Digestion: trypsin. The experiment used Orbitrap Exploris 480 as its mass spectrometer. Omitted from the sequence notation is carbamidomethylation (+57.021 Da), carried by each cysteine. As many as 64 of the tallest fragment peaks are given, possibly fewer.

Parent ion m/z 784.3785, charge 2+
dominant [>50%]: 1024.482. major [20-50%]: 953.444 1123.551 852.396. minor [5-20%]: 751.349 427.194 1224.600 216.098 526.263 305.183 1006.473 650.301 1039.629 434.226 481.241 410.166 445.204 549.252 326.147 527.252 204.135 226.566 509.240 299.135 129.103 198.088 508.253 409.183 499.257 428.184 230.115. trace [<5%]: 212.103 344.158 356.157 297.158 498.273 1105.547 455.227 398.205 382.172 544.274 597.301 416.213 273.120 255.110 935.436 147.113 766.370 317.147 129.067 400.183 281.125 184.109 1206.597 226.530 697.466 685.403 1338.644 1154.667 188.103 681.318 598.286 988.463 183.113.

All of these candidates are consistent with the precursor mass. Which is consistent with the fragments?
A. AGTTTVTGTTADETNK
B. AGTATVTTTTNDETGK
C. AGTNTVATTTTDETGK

AGTNTVATTTTDETGK, choice C. Totals of matched b and y ions: 4 for A, 8 for B and 18 for C.

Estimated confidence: 0.99
Assignments: 129.067 = b2, 129.103 = y1-H2O, 147.113 = y1, 188.103 = TN-CO internal, 198.088 = TN-H2O internal, 204.135 = y2, 212.103 = b3-H2O, 216.098 = TN internal, 230.115 = b3, 255.110 = GTN-H2O internal, 273.120 = GTN internal, 299.135 = TNT-H2O internal, 305.183 = y3, 317.147 = TNT internal, 326.147 = b4-H2O, 344.158 = b4, 416.213 = y4-H2O, 427.194 = b5-H2O, 428.184 = b5-NH3, 434.226 = y4, 445.204 = b5, 526.263 = b6-H2O, 527.252 = b6-NH3, 544.274 = b6, 549.252 = y5, 597.301 = b7-H2O, 598.286 = b7-NH3, 650.301 = y6, 751.349 = y7, 852.396 = y8, 935.436 = y9-H2O, 953.444 = y9, 1006.473 = y10-H2O, 1024.482 = y10, 1105.547 = y11-H2O, 1123.551 = y11, 1206.597 = y12-H2O, 1224.600 = y12, 1338.644 = y13